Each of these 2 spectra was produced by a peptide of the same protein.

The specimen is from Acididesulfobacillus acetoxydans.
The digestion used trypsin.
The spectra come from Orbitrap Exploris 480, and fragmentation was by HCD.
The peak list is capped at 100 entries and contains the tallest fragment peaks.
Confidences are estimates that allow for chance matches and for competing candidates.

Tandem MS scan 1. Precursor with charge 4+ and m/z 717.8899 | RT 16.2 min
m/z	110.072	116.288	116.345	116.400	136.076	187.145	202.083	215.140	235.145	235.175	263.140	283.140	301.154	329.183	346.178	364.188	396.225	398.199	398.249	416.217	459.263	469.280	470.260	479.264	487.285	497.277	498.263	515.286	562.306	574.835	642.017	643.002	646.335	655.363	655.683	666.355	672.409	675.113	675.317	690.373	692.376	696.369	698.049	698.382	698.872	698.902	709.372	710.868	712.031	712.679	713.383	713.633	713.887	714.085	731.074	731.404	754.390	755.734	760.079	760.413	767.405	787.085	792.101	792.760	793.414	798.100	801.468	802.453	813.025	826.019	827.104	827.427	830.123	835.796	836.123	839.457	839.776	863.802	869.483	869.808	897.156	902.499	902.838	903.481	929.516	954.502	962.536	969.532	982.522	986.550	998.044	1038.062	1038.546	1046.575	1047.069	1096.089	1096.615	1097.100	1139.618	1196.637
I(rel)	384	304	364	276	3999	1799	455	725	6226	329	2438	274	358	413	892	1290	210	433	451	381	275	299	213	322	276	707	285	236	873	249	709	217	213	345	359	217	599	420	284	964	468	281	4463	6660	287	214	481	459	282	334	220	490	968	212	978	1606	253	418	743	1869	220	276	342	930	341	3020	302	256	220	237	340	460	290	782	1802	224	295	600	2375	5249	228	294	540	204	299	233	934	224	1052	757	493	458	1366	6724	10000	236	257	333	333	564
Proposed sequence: YVTLNSVPAPHRLPAEHGQEGAQLRK, secure, 99%
Annotated peaks: 672.41 is y_6, 801.47 is y_7, 929.52 is y_8, 986.55 is y_9, 562.31 is y_10 2+, 710.87 is y_13 2+, 767.41 is y_14 2+, 962.54 is y_17 2+, 642.02 is y_17 3+, 998.04 is y_18 2+, 1046.58 is y_19 2+, 698.05 is y_19 3+, 1096.09 is y_20 2+, 731.07 is y_20 3+, 1139.62 is y_21 2+, 760.08 is y_21 3+, 1196.64 is y_22 2+, 798.10 is y_22 3+, 835.80 is y_23 3+, 869.48 is y_24 3+, 902.50 is y_25 3+, 263.14 is b_2, 364.19 is b_3, 969.53 is y_9-NH3, 1038.06 is y_19-NH3 2+, 346.18 is b_3-H2O, 459.26 is b_4-H2O, 235.15 is a_2, 713.38 is parent-H2O 4+, 713.63 is parent-NH3 4+, 187.15 is int(TL-CO), 202.08 is int(NS), 215.14 is int(TL), 283.14 is int(NSV-H2O), 301.15 is int(NSV), 329.18 is int(TLN), 416.22 is int(TLNS), 110.07 is Imm-H, 136.08 is Imm-Y, 698.38 is y_19 3+ isotope, 713.89 is parent-NH3 4+ isotope, 731.40 is y_20 3+ isotope, 760.41 is y_21 3+ isotope, 836.12 is y_23 3+ isotope, 902.84 is y_25 3+ isotope, 1047.07 is y_19 2+ isotope

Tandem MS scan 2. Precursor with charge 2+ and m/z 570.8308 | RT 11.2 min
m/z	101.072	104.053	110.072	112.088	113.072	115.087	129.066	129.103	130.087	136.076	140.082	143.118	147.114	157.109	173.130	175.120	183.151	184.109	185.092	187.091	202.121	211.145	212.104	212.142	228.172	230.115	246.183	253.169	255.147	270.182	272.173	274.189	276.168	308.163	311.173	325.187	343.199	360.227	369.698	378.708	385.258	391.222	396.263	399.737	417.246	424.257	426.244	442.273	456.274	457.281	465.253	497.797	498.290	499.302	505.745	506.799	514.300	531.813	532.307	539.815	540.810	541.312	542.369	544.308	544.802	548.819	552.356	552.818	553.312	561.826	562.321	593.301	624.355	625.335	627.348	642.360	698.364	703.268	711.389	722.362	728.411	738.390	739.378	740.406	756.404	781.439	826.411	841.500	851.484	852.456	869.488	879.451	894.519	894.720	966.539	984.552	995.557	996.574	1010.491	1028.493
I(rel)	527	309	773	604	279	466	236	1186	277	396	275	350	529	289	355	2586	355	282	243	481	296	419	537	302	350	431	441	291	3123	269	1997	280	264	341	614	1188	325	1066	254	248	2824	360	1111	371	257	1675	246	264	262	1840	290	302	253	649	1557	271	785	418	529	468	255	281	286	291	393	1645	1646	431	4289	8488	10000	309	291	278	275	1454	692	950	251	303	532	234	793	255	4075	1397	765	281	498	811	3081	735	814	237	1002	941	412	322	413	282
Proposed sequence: QTIRQELPR, secure, 99%
Annotated peaks: 175.12 is y_1, 272.17 is y_2, 385.26 is y_3, 514.30 is y_4, 642.36 is y_5, 399.74 is y_6 2+, 456.27 is y_7 2+, 506.80 is y_8 2+, 230.12 is b_2, 343.20 is b_3, 499.30 is b_4, 756.40 is b_6, 378.71 is b_6 2+, 869.49 is b_7, 966.54 is b_8, 157.11 is y_1-H2O, 255.15 is y_2-NH3, 624.36 is y_5-H2O, 625.34 is y_5-NH3, 781.44 is y_6-NH3, 391.22 is y_6-NH3 2+, 894.52 is y_7-NH3, 497.80 is y_8-H2O 2+, 498.29 is y_8-NH3 2+, 212.10 is b_2-H2O, 325.19 is b_3-H2O, 738.39 is b_6-H2O, 739.38 is b_6-NH3, 369.70 is b_6-H2O 2+, 851.48 is b_7-H2O, 852.46 is b_7-NH3, 426.24 is b_7-H2O 2+, 101.07 is a_1, 202.12 is a_2, 728.41 is a_6, 561.83 is parent-H2O 2+, 562.32 is parent-NH3 2+, 183.15 is int(LP-CO), 211.15 is int(LP), 112.09 is Imm-R-NH3

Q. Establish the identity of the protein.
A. Acetyl-coenzyme A carboxylase carboxyl transferase subunit beta (accD, A0A8S0X670).

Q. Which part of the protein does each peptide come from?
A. YVTLNSVPAPHRLPAEHGQEGAQLRK (11-36), QTIRQELPR (251-259).

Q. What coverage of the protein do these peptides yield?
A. The protein has 305 residues and they cover 35 of them (11%).